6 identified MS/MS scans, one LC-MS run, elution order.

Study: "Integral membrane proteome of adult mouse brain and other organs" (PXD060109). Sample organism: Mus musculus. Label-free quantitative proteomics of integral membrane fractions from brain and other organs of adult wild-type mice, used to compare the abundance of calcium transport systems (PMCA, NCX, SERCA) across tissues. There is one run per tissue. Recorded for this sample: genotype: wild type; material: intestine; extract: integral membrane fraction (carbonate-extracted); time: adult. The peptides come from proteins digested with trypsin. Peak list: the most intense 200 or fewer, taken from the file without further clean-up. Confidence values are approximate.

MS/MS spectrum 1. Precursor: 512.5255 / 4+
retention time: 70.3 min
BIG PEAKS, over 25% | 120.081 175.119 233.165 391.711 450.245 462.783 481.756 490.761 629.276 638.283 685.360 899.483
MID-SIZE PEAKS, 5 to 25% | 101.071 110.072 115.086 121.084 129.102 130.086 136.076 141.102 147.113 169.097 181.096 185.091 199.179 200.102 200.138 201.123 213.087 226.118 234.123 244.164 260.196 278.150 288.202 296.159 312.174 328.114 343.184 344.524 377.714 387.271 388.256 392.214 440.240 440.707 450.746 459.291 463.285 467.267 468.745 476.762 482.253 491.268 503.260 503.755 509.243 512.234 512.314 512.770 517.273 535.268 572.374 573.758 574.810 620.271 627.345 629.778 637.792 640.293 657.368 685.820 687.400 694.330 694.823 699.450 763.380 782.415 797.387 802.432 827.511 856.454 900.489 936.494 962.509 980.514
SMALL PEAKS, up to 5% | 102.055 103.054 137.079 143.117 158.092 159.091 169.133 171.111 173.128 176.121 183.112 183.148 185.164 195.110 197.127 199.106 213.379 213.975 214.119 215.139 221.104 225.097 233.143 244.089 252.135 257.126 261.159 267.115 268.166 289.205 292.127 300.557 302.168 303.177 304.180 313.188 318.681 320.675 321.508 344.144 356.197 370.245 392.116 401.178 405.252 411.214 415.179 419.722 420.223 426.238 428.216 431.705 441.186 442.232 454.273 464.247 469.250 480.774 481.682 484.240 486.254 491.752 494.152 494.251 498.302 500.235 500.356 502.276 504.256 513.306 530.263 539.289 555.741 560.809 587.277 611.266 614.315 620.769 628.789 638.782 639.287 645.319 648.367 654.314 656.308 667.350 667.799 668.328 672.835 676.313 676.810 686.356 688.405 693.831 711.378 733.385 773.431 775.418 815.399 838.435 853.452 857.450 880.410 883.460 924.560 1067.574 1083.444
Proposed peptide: KREEAAPPTPAPDDLAQLK
Confidence: 0.99
Chemical formula: C89H147N25O30; Cleavages seen: 13 of 18; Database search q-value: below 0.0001; Neutral mass: 2046.073 Da; Residues whose order the peaks leave open: K1-A6
Assignments: 147.113 y(1) +K, 260.196 y(2) +L, 388.256 y(3) +Q, 459.291 y(4) +A, 572.374 y(5) +L, 687.400 y(6) +D, 802.432 y(7) +D, 899.483 y(8) +P, 450.245 y(8) 2+, 1067.574 y(10) +PA, 685.360 b(6), 343.184 b(6) 2+, 782.415 b(7) +P, 391.711 b(7) 2+, 440.240 b(8) 2+ +P, 980.514 b(9) +T, 490.761 b(9) 2+, 539.289 b(10) 2+ +P, 574.810 b(11) 2+ +A, 530.263 b(15) 3+, 129.102 y(1)-H2O, 130.086 y(1)-NH3, 370.245 y(3)-H2O, 476.762 y(9)-H2O 2+, 667.350 b(6)-H2O, 668.328 b(6)-NH3, 962.509 b(9)-H2O, 481.756 b(9)-H2O 2+, 657.368 a(6), 278.150 internal PPT-H2O, 296.159 internal PPT, 313.188 internal LAQ, 328.114 internal PDD, 344.144 internal DDL, 415.179 internal DDLA, 428.216 internal DLAQ, 464.247 internal PPTPA, 512.234 internal PDDLA, 640.293 internal PDDLAQ, 101.071 imm(Q), 102.055 imm(E), 392.214 b(7) 2+ M+1, 450.746 y(8) 2+ M+1, 482.253 b(9)-H2O 2+ M+1, 688.405 y(6) M+1, 900.489 y(8) M+1

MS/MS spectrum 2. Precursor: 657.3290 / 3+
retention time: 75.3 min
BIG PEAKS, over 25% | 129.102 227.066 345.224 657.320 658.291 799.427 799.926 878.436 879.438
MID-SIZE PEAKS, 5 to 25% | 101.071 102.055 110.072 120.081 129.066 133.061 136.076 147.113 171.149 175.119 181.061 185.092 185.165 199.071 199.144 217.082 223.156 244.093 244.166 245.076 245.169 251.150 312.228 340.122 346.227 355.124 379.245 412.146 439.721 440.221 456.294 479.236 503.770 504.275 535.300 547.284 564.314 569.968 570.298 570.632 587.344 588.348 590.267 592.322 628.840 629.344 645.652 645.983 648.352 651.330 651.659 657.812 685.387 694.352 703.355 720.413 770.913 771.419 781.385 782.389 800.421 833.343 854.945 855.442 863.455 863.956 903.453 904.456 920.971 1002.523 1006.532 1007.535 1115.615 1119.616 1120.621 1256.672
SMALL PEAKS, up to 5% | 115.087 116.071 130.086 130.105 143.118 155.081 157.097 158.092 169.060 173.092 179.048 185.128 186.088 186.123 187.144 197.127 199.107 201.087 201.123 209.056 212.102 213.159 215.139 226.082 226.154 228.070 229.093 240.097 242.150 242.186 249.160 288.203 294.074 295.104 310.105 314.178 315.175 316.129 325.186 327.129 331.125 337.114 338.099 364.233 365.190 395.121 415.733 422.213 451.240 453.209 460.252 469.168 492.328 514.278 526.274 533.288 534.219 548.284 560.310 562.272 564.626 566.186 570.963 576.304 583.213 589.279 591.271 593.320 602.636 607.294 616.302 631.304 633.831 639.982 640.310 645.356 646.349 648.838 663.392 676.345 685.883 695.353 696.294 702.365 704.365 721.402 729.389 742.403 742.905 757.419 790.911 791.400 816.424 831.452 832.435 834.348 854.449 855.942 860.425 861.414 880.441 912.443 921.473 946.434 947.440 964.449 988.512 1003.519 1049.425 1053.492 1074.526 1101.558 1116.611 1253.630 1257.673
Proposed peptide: EDQGGNIHLKPSFSDGLR
Confidence: 0.99
Chemical formula: C84H132N26O29; Cleavages seen: 17 of 17; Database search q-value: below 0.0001; Neutral mass: 1968.965 Da; Residues whose order the peaks leave open: none
Assignments: 175.119 y(1) +R, 288.203 y(2) +L, 345.224 y(3) +G, 460.252 y(4) +D, 547.284 y(5) +S, 694.352 y(6) +F, 781.385 y(7) +S, 878.436 y(8) +P, 439.721 y(8) 2+, 1006.532 y(9) +K, 503.770 y(9) 2+, 1119.616 y(10) +L, 560.310 y(10) 2+, 1256.672 y(11) +H, 628.840 y(11) 2+, 685.387 y(12) 2+ +I, 742.403 y(13) 2+ +N, 770.913 y(14) 2+ +G, 799.427 y(15) 2+ +G, 533.288 y(15) 3+, 863.455 y(16) 2+ +Q, 920.971 y(17) 2+ +D, 245.076 b(2) +ED, 964.449 b(9), 158.092 y(1)-NH3, 676.345 y(6)-H2O, 860.425 y(8)-H2O, 861.414 y(8)-NH3, 988.512 y(9)-H2O, 790.911 y(15)-NH3 2+, 854.449 y(16)-H2O 2+, 854.945 y(16)-NH3 2+, 227.066 b(2)-H2O, 355.124 b(3)-H2O, 412.146 b(4)-H2O, 469.168 b(5)-H2O, 583.213 b(6)-H2O, 696.294 b(7)-H2O, 946.434 b(9)-H2O, 1074.526 b(10)-H2O, 102.055 a(1), 217.082 a(2), 651.330 prec-H2O 3+, 157.097 internal PS-CO, 185.092 internal PS, 186.088 internal QG, 223.156 internal IH-CO, 226.154 internal KP, 229.093 internal GGN, 242.186 internal LK, 244.093 internal DQ, 251.150 internal IH, 364.233 internal IHL, 365.190 internal NIH, 379.245 internal HLK, 422.213 internal GNIH, 492.328 internal IHLK, 534.219 internal PSFSD, 101.071 imm(Q), 110.072 imm(H), 120.081 imm(F), 228.070 b(2)-H2O M+1, 346.227 y(3) M+1, 440.221 y(8) 2+ M+1, 504.275 y(9) 2+ M+1, 548.284 y(5) M+1, 629.344 y(11) 2+ M+1, 651.659 prec-H2O 3+ M+1, 685.883 y(12) 2+ M+1, 695.353 y(6) M+1, 742.905 y(13) 2+ M+1, 771.419 y(14) 2+ M+1, 782.389 y(7) M+1, 799.926 y(15) 2+ M+1, 800.421 y(15) 2+ M+2, 855.442 y(16)-NH3 2+ M+1, 855.942 y(16)-NH3 2+ M+2, 863.956 y(16) 2+ M+1, 879.438 y(8) M+1, 880.441 y(8) M+2, 921.473 y(17) 2+ M+1, 947.440 b(9)-H2O M+1, 1007.535 y(9) M+1, 1120.621 y(10) M+1, 1257.673 y(11) M+1

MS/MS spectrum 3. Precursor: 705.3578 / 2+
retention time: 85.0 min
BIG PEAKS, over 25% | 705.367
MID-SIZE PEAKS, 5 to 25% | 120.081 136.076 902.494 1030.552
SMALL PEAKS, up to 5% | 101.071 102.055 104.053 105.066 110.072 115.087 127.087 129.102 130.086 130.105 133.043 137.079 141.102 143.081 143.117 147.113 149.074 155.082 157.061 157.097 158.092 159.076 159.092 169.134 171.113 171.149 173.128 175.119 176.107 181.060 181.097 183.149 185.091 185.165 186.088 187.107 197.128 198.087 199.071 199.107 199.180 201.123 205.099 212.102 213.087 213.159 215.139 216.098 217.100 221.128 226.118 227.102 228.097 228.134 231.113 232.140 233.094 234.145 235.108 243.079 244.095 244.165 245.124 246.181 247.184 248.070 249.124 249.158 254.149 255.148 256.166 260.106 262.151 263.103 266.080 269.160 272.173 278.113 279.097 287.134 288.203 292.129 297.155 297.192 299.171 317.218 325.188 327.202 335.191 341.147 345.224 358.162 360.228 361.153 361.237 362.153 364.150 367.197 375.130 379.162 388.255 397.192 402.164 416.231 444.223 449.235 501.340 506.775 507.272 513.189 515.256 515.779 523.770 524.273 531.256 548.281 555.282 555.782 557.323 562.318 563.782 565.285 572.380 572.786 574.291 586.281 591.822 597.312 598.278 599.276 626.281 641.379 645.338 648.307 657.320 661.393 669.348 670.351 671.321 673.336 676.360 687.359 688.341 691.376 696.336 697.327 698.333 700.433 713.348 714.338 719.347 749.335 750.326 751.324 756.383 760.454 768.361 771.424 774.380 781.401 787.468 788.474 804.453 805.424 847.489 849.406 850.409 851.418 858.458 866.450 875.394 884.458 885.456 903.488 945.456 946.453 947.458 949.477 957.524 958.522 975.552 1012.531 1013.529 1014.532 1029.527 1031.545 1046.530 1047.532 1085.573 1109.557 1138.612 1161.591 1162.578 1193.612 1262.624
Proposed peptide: FTMQDSQALAAVK
Confidence: 0.99
Chemical formula: C61H100N16O20S; Cleavages seen: 11 of 12; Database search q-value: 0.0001; Neutral mass: 1408.701 Da; Residues whose order the peaks leave open: F1-T2
Assignments: 147.113 y(1) +K, 246.181 y(2) +V, 317.218 y(3) +A, 388.255 y(4) +A, 501.340 y(5) +L, 572.380 y(6) +A, 700.433 y(7) +Q, 787.468 y(8) +S, 902.494 y(9) +D, 1030.552 y(10) +Q, 515.779 y(10) 2+, 1161.591 y(11) +M, 249.124 b(2) +FT, 129.102 y(1)-H2O, 130.086 y(1)-NH3, 1013.529 y(10)-NH3, 506.775 y(10)-H2O 2+, 572.786 y(11)-NH3 2+, 231.113 b(2)-H2O, 362.153 b(3)-H2O, 221.128 a(2), 256.166 internal ALA, 287.134 internal SQA, 327.202 internal ALAA, 361.153 internal TMQ, 375.130 internal MQD, 402.164 internal DSQA, 101.071 imm(Q), 104.053 imm(M), 120.081 imm(F), 130.105 y(1)-H2O M+1, 247.184 y(2) M+1, 507.272 y(10)-H2O 2+ M+1, 788.474 y(8) M+1, 1014.532 y(10)-NH3 M+1

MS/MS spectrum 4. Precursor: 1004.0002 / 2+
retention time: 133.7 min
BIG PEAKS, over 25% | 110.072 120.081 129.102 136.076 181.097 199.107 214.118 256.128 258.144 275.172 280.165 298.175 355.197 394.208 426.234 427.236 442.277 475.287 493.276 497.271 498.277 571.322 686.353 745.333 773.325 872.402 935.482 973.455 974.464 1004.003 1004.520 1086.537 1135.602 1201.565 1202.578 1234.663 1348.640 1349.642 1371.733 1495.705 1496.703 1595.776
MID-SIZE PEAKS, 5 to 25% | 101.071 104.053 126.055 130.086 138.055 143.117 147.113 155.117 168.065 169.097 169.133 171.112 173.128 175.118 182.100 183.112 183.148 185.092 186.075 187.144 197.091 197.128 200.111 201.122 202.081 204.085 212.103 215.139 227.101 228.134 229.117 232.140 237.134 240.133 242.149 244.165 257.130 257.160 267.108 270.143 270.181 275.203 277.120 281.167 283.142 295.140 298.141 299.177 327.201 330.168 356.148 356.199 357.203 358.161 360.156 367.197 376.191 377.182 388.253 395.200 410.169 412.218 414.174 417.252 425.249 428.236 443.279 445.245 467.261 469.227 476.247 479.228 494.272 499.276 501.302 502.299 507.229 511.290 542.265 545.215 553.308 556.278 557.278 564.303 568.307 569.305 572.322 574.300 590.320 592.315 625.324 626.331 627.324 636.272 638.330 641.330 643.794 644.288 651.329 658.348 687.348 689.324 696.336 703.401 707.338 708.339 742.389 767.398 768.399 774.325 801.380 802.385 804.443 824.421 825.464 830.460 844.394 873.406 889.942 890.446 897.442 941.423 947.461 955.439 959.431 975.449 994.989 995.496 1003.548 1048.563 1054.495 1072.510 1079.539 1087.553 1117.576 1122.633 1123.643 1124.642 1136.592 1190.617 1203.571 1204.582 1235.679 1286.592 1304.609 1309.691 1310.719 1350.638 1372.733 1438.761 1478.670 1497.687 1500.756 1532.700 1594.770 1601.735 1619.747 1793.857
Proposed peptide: LDMFEHVSLMTLDSLQK
Confidence: 0.99
Chemical formula: C88H143N21O28S2; Cleavages seen: 16 of 16; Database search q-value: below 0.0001; Neutral mass: 2005.986 Da; Residues whose order the peaks leave open: none
Assignments: 147.113 y(1) +K, 275.172 y(2) +Q, 388.253 y(3) +L, 475.287 y(4) +S, 590.320 y(5) +D, 703.401 y(6) +L, 804.443 y(7) +T, 935.482 y(8) +M, 1048.563 y(9) +L, 1135.602 y(10) +S, 568.307 y(10) 2+, 1234.663 y(11) +V, 1371.733 y(12) +H, 1500.756 y(13) +E, 824.421 y(14) 2+ +F, 889.942 y(15) 2+ +M, 947.461 y(16) 2+ +D, 229.117 b(2) +LD, 360.156 b(3) +M, 507.229 b(4) +F, 636.272 b(5) +E, 773.325 b(6) +H, 872.402 b(7) +V, 959.431 b(8) +S, 1072.510 b(9) +L, 1304.609 b(11) +MT, 1532.700 b(13) +LD, 1619.747 b(14) +S, 129.102 y(1)-H2O, 130.086 y(1)-NH3, 257.160 y(2)-H2O, 258.144 y(2)-NH3, 1117.576 y(10)-H2O, 742.389 y(13)-NH3 2+, 941.423 b(8)-H2O, 1054.495 b(9)-H2O, 1286.592 b(11)-H2O, 643.794 b(11)-H2O 2+, 1601.735 b(14)-H2O, 801.380 b(14)-H2O 2+, 201.122 a(2), 479.228 a(4), 745.333 a(6), 844.394 a(7), 994.989 prec-H2O 2+, 1004.003 prec 2+, 330.168 internal TLD, 414.174 internal FEH, 545.215 internal MFEH, 101.071 imm(Q), 104.053 imm(M), 110.072 imm(H), 120.081 imm(F), 774.325 b(6) M+1, 873.406 b(7) M+1, 890.446 y(15) 2+ M+1, 995.496 prec-H2O 2+ M+1, 1372.733 y(12) M+1

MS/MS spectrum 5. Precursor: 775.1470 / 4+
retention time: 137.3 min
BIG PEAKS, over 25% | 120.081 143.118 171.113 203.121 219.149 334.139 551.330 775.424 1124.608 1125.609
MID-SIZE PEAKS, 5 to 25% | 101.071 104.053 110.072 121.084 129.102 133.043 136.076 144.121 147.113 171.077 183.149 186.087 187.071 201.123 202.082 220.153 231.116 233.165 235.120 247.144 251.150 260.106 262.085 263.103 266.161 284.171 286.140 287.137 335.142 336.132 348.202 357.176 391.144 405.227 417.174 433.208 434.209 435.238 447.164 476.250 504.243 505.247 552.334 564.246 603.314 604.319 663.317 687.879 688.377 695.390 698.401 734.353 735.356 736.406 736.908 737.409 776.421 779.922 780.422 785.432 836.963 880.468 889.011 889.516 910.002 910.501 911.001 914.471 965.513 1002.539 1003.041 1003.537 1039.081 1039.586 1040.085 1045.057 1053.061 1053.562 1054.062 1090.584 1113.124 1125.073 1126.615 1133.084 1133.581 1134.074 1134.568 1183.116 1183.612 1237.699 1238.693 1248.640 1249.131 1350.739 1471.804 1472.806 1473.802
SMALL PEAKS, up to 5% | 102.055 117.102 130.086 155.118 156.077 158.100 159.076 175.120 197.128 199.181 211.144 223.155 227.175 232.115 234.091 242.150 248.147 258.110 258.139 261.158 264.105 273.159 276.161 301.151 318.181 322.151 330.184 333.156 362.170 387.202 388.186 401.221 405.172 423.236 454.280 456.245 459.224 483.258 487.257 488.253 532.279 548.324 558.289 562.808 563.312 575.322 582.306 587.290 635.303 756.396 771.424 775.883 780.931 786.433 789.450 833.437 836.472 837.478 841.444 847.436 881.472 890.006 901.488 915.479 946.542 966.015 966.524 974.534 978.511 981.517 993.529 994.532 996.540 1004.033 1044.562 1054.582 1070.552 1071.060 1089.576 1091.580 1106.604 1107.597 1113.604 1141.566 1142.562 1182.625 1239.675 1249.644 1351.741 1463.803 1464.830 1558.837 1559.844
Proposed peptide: AVFDAVMVC[+57.0215]TGQFLSPHLPLESFPGIHK
Confidence: 0.99
Chemical formula: C143H217N35O38S2; Cleavages seen: 23 of 27; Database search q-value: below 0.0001; Neutral mass: 3096.559 Da; Residues whose order the peaks leave open: A1-V2, G11-Q12, P19-L20, G25-I26
Assignments: 147.113 y(1) +K, 284.171 y(2) +H, 454.280 y(4) +GI, 551.330 y(5) +P, 698.401 y(6) +F, 785.432 y(7) +S, 914.471 y(8) +E, 1124.608 y(10) +PL, 562.808 y(10) 2+, 1237.699 y(11) +L, 687.879 y(12) 2+ +H, 1471.804 y(13) +P, 736.406 y(13) 2+, 1558.837 y(14) +S, 779.922 y(14) 2+, 836.472 y(15) 2+ +L, 910.002 y(16) 2+ +F, 1002.539 y(18) 2+ +GQ, 1053.061 y(19) 2+ +T, 1133.084 y(20) 2+ +C[+57.0215], 171.113 b(2) +AV, 318.181 b(3) +F, 433.208 b(4) +D, 504.243 b(5) +A, 603.314 b(6) +V, 734.353 b(7) +M, 129.102 y(1)-H2O, 130.086 y(1)-NH3, 266.161 y(2)-H2O, 1106.604 y(10)-H2O, 901.488 y(16)-NH3 2+, 965.513 y(17)-NH3 2+, 993.529 y(18)-H2O 2+, 143.118 a(2), 476.250 a(5), 575.322 a(6), 159.076 internal TG, 183.149 internal LP-CO, 186.087 internal GQ, 187.071 internal DA, 201.123 internal LS, 203.121 internal VM-CO, 211.144 internal LP, 219.149 internal VF-CO, 223.155 internal HL-CO, 231.116 internal VM, 233.165 internal FL-CO, 234.091 internal C[+57.0215]T-CO, 235.120 internal PH, 247.144 internal VF, 251.150 internal HL, 260.106 internal VC[+57.0215], 261.158 internal FL, 262.085 internal C[+57.0215]T, 263.103 internal FD, 286.140 internal DAV, 287.137 internal TGQ, 322.151 internal SPH, 330.184 internal VMV, 333.156 internal GQF, 334.139 internal FDA, 348.202 internal PHL, 362.170 internal VFD, 391.144 internal MVC[+57.0215], 401.221 internal AVMV, 405.227 internal PGIH, 435.238 internal LSPH, 447.164 internal C[+57.0215]TGQ, 101.071 imm(Q), 102.055 imm(E), 104.053 imm(M), 110.072 imm(H), 120.081 imm(F), 133.043 imm(C(cam)), 121.084 imm(F) M+1, 144.121 a(2) M+1, 220.153 internal VF-CO M+1, 248.147 internal VF M+1, 264.105 internal FD M+1, 335.142 internal FDA M+1, 434.209 b(4) M+1, 505.247 b(5) M+1, 552.334 y(5) M+1, 563.312 y(10) 2+ M+1, 604.319 b(6) M+1, 688.377 y(12) 2+ M+1, 735.356 b(7) M+1, 736.908 y(13) 2+ M+1, 737.409 y(13) 2+ M+2, 780.422 y(14) 2+ M+1, 780.931 y(14) 2+ M+2, 786.433 y(7) M+1, 910.501 y(16) 2+ M+1, 911.001 y(16) 2+ M+2, 915.479 y(8) M+1, 966.015 y(17)-NH3 2+ M+1, 966.524 y(17)-NH3 2+ M+2, 1003.041 y(18) 2+ M+1, 1003.537 y(18) 2+ M+2, 1004.033 y(18) 2+ M+3, 1053.562 y(19) 2+ M+1, 1054.062 y(19) 2+ M+2, 1107.597 y(10)-H2O M+1, 1125.609 y(10) M+1, 1126.615 y(10) M+2, 1133.581 y(20) 2+ M+1, 1134.074 y(20) 2+ M+2, 1134.568 y(20) 2+ M+3, 1238.693 y(11) M+1, 1472.806 y(13) M+1, 1473.802 y(13) M+2, 1559.844 y(14) M+1

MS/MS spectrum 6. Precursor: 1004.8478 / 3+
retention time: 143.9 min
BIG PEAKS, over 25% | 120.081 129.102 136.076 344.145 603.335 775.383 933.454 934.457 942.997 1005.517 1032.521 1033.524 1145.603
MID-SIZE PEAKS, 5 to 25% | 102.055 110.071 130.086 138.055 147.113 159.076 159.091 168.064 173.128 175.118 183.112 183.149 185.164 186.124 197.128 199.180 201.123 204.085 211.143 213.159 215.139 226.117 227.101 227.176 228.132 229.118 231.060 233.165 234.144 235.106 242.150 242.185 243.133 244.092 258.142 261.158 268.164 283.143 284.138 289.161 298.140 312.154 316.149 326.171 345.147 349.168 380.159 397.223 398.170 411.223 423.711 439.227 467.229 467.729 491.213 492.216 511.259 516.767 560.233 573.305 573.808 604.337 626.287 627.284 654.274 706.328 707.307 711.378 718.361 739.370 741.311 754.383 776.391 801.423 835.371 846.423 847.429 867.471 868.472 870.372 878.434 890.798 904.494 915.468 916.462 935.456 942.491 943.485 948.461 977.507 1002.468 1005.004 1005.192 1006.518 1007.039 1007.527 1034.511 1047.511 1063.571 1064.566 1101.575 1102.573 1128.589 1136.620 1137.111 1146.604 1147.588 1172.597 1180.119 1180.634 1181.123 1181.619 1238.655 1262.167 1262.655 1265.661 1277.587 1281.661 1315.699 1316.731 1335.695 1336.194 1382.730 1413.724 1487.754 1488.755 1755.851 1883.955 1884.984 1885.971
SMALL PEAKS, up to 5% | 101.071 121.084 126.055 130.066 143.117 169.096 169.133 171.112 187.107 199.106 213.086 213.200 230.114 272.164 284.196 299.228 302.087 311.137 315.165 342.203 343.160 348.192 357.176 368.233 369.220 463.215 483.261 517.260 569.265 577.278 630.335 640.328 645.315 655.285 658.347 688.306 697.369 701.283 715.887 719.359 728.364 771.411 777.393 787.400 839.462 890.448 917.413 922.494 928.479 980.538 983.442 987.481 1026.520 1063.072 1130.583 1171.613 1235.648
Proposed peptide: DDIFYSFLKPWLGDGLLVSAGDKWNR
Confidence: 0.99
Chemical formula: C142H206N34O39; Cleavages seen: 18 of 25; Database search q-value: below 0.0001; Neutral mass: 3011.522 Da; Residues whose order the peaks leave open: L8-K9, P10-L12, G13-D14, G15-L16, K23-W24
Assignments: 175.118 y(1) +R, 289.161 y(2) +N, 603.335 y(4) +KW, 718.361 y(5) +D, 775.383 y(6) +G, 846.423 y(7) +A, 423.711 y(7) 2+, 933.454 y(8) +S, 467.229 y(8) 2+, 1032.521 y(9) +V, 516.767 y(9) 2+, 1145.603 y(10) +L, 573.305 y(10) 2+, 1315.699 y(12) +GL, 1487.754 y(14) +GD, 1883.955 y(17) +PWL, 942.491 y(17) 2+, 1063.072 y(19) 2+ +LK, 1136.620 y(20) 2+ +F, 1180.119 y(21) 2+ +S, 231.060 b(2) +DD, 344.145 b(3) +I, 491.213 b(4) +F, 654.274 b(5) +Y, 741.311 b(6) +S, 1128.589 y(10)-NH3, 1413.724 y(13)-NH3, 1171.613 y(21)-NH3 2+, 1382.730 y(24)-H2O 2+, 870.372 b(7)-H2O, 983.442 b(8)-H2O, 754.383 b(12)-H2O 2+, 316.149 a(3), 463.215 a(4), 143.117 internal LG-CO, 159.076 internal SA, 169.096 internal VS-H2O, 171.112 internal LG, 185.164 internal LV-CO, 187.107 internal VS, 199.180 internal LL-CO, 201.123 internal DI-CO, 213.159 internal LV, 227.176 internal LL, 229.118 internal DI, 233.165 internal IF-CO, 235.106 internal SF, 242.185 internal LK, 244.092 internal AGD, 258.142 internal VSA, 261.158 internal IF, 283.143 internal FY-CO, 284.138 internal PW, 284.196 internal GLL, 311.137 internal FY, 315.165 internal VSAG, 343.160 internal LGDG, 348.192 internal SFL, 380.159 internal FYS-H2O, 397.223 internal PWL, 398.170 internal FYS, 626.287 internal PWLGDG, 120.081 imm(F), 136.076 imm(Y), 159.091 imm(W), 121.084 imm(F) M+1, 345.147 b(3) M+1, 467.729 y(8) 2+ M+1, 492.216 b(4) M+1, 573.808 y(10) 2+ M+1, 604.337 y(4) M+1, 719.359 y(5) M+1, 776.391 y(6) M+1, 777.393 y(6) M+2, 847.429 y(7) M+1, 934.457 y(8) M+1, 935.456 y(8) M+2, 942.997 y(17) 2+ M+1, 1033.524 y(9) M+1, 1063.571 y(19) 2+ M+1, 1146.604 y(10) M+1, 1488.755 y(14) M+1